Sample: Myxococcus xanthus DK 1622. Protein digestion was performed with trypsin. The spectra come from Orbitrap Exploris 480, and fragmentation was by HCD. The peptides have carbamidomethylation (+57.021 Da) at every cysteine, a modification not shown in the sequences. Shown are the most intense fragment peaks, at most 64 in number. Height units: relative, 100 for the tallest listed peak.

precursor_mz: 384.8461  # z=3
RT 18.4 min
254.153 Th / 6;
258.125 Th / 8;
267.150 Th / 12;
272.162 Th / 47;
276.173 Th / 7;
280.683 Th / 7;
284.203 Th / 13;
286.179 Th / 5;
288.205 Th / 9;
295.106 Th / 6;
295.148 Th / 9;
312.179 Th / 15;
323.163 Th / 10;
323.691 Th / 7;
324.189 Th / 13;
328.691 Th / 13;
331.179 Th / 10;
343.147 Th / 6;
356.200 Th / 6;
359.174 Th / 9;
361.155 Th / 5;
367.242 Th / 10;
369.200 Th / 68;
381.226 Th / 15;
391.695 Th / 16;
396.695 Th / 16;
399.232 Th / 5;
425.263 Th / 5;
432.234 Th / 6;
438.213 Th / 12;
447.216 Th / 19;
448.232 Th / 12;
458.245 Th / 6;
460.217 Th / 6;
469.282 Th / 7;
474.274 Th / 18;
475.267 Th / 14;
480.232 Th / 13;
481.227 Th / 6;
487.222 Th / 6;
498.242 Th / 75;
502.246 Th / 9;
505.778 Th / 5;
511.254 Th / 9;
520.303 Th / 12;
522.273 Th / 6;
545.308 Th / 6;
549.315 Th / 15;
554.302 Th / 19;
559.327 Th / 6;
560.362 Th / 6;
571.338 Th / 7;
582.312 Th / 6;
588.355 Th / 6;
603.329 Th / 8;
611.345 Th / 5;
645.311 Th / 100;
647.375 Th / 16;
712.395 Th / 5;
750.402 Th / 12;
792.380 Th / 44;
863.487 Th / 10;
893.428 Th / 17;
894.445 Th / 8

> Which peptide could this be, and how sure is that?
MGATFFEGHR
Posterior probability: 0.99
Next best: nothing close

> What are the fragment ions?
y2 +HR (312.179), y3 +G (369.200), y4 +E (498.242), y5 +F (645.311), y5(2+) (323.163), y6 +F (792.380), y6(2+) (396.695), y7 +T (893.428), y7(2+) (447.216), y9(2+) +GA (511.254), b4 (361.155), y2-NH3 (295.148), y4-H2O (480.232), y7-H2O(2+) (438.213), y9-H2O(2+) (502.246), b4-H2O (343.147)

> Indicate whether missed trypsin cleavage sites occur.
None were missed.

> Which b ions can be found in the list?
b4.

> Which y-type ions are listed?
y2, y3, y4, y5, y6, y7 and y9.